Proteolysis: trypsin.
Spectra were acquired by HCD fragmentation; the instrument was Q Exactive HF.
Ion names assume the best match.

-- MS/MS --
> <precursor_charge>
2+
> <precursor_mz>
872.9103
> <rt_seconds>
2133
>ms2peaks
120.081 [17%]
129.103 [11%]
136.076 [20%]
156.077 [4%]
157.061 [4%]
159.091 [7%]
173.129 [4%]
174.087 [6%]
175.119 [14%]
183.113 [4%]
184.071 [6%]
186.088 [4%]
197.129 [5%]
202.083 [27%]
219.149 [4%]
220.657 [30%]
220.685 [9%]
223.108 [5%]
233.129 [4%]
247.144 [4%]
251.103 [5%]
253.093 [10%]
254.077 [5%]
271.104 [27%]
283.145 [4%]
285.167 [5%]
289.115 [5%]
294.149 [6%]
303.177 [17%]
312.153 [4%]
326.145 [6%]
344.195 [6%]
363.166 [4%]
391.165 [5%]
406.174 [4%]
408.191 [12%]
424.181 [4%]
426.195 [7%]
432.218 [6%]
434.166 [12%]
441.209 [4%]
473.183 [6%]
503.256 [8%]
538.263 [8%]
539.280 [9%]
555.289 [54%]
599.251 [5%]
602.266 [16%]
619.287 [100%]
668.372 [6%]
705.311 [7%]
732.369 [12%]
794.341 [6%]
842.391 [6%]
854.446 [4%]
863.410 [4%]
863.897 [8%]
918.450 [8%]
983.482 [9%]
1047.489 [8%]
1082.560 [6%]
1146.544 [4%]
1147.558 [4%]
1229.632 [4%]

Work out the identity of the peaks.
120.081 -> F immonium, 129.103 -> y1-18, 136.076 -> Y immonium, 159.091 -> W immonium, 174.087 -> a2, 184.071 -> b2-18, 202.083 -> b2, 219.149 -> int(FV-28), 223.108 -> int(SY-28), 247.144 -> int(FV), 251.103 -> int(SY), 271.104 -> b3-18, 289.115 -> b3, 294.149 -> y2, 326.145 -> int(PNN), 344.195 -> y3-64, 391.165 -> y3-17, 408.191 -> y3, 434.166 -> b4-18, 473.183 -> int(PNNM[Oxidation]), 555.289 -> y5-64, 599.251 -> b5, 602.266 -> y5-17, 619.287 -> y5, 668.372 -> y6-64, 732.369 -> y6, 854.446 -> y7-64, 863.897 -> p-18^2, 918.450 -> y7, 1047.489 -> y8, 1082.560 -> y9-64, 1146.544 -> y9, 1229.632 -> y10-64

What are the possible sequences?
  NSSYFVEWIPNNM[Oxidation]K | 90%

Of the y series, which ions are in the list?
y2, y3, y5, y6, y7, y8 and y9.

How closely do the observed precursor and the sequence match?
Calculation gives m/z 872.9036, hence an error of +7.7 ppm.